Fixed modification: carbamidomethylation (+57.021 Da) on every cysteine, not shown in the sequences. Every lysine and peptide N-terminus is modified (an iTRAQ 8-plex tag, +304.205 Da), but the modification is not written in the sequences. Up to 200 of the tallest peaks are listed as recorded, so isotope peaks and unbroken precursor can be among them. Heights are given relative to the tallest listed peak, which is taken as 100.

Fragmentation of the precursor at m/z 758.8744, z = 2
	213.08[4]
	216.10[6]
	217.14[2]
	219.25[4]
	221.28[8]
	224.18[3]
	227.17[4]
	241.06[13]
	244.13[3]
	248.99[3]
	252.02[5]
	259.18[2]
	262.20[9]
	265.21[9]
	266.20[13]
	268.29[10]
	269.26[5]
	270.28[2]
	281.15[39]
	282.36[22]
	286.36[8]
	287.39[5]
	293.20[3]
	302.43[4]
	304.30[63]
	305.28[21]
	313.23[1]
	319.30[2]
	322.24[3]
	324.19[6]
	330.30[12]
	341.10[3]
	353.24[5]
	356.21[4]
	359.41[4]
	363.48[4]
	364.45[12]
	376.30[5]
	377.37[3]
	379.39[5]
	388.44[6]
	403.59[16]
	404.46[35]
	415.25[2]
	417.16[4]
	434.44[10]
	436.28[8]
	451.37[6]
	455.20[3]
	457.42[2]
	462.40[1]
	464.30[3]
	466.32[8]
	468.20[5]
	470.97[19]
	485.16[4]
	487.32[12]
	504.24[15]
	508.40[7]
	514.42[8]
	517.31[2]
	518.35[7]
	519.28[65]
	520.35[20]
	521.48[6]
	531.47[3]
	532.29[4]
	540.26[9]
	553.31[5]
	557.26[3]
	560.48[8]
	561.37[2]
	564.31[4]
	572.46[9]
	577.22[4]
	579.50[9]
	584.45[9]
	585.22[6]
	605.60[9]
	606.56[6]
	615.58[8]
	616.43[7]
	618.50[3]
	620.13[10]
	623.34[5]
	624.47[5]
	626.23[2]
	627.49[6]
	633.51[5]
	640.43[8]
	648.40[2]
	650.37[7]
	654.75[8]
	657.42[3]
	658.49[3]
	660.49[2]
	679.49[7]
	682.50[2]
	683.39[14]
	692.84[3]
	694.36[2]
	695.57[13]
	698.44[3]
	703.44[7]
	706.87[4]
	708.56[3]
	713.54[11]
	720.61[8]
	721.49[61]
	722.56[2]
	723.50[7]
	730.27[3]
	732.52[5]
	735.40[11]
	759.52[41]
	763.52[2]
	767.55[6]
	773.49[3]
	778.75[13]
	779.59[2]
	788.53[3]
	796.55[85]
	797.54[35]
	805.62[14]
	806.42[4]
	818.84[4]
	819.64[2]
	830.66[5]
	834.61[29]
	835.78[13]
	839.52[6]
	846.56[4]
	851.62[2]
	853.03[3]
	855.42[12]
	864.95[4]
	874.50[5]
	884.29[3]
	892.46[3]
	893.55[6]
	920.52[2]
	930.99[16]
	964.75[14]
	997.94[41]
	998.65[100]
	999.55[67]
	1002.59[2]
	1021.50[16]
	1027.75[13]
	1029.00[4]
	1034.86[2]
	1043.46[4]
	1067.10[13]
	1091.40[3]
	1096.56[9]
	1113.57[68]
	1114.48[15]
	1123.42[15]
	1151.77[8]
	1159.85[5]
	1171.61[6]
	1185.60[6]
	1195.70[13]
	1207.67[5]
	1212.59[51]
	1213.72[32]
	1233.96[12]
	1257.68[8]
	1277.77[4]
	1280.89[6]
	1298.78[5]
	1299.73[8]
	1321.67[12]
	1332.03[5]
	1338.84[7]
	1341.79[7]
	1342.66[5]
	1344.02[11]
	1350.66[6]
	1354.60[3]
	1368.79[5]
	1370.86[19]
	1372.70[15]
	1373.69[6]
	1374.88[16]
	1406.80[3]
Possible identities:
- VDSDLYSEER (confidence 99%)
Mods: only the fixed ones | Formula: C57[13C]7H101N16[15N]O25 | Error: -1.1 ppm | Share of listed intensity explained: 37% | Neutral mass: 1515.734 Da | Residues the ladder does not order: S3-D4, S7-E8, E9-R10
Peak identities:
ion	m/z
y8	998.65
y6	796.55
y9	1113.57
y8 13C	999.55
b2	519.28
y2	304.30
b4	721.49
b1	404.46
y6 13C	797.54
b5	834.61
y4	520.35
y9 13C	1114.48
y5	683.39
b8-H2O	1195.70
b5 13C	835.78
y9-NH3	1096.56
b4-H2O	703.44
y4 13C	521.48
y7-H2O	893.55
b4 13C	722.56

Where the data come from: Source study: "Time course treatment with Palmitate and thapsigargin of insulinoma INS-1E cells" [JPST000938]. In terms of species, the sample is from Rattus rattus. Conditions of this sample: material: INS-1E insulinoma cells; strain: INS-1E. Enzymatic digestion was performed using trypsin. Acquisition: CID on LTQ Orbitrap Velos. Low-resolution MS/MS; allow 0.5 m/z on fragment masses.